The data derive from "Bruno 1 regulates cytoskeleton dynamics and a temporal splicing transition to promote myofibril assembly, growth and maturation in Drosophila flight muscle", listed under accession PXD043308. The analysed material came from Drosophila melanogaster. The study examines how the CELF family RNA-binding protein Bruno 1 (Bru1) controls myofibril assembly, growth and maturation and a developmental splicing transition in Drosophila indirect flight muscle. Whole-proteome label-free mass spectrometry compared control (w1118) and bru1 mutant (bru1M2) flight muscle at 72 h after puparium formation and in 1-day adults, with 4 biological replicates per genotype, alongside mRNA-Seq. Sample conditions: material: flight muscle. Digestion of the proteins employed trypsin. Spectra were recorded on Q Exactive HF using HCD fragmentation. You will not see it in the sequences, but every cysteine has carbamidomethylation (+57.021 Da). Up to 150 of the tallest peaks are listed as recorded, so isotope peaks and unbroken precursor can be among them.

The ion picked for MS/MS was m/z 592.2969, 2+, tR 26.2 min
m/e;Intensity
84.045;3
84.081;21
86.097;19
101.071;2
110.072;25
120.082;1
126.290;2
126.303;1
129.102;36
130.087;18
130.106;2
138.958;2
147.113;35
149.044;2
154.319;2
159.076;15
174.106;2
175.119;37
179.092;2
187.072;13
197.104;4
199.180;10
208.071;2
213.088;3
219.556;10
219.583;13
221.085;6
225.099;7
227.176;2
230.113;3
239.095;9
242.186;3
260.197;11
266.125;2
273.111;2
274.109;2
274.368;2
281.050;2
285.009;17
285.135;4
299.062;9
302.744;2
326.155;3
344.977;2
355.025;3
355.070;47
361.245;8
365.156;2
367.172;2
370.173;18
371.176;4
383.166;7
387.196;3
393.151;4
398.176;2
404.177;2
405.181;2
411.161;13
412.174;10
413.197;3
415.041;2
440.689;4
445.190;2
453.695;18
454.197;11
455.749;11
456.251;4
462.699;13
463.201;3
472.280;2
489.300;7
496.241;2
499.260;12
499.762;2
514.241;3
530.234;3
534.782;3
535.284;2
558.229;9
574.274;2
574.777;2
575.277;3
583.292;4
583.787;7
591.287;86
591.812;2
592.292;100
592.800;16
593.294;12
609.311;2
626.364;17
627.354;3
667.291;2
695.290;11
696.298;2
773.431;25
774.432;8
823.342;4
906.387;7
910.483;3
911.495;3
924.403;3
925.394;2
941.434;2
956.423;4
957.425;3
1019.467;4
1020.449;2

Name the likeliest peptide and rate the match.
DASHFHQTLK
Match probability: 99%
Not ruled out: none close

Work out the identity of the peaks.
147.113 y(1), 260.197 y(2), 361.245 y(3), 489.300 y(4), 626.364 y(5), 773.431 y(6), 910.483 y(7), 455.749 y(7)^2+, 499.260 y(8)^2+, 534.782 y(9)^2+, 187.072 b(2), 411.161 b(4), 558.229 b(5), 695.290 b(6), 823.342 b(7), 412.174 b(7)^2+, 924.403 b(8), 462.699 b(8)^2+, 129.102 y(1)-18, 130.087 y(1)-17, 242.186 y(2)-18, 472.280 y(4)-17, 393.151 b(4)-18, 906.387 b(8)-18, 453.695 b(8)-18^2+, 1019.467 b(9)-18, 1020.449 b(9)-17, 159.076 a(2), 383.166 a(4), 530.234 a(5), 667.291 a(6), 583.292 p-18^2+, 583.787 p-17^2+, 592.292 p^2+, 197.104 internal SH-28, 225.099 internal SH, 230.113 internal QT, 266.125 internal HQ, 285.135 internal HF, 367.172 internal HQT, 514.241 internal FHQT, 84.045 Imm-Q-17, 84.081 Imm-K-17, 86.097 Imm-L/I, 101.071 Imm-Q, 110.072 Imm-H, 120.082 Imm-F, 130.106 y(1)-18 iso1, 454.197 b(8)-18^2+ iso1, 456.251 y(7)^2+ iso1, 463.201 b(8)^2+ iso1, 499.762 y(8)^2+ iso1, 535.284 y(9)^2+ iso1, 696.298 b(6) iso1, 774.432 y(6) iso1, 911.495 y(7) iso1

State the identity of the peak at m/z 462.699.
Peak at m/z 462.699, assigned b(8)^2+: the first 8 residues (DASHFHQT), charge 2+.

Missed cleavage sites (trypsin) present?
No.

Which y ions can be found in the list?
y1, y2, y3, y4, y5, y6, y7, y8 and y9.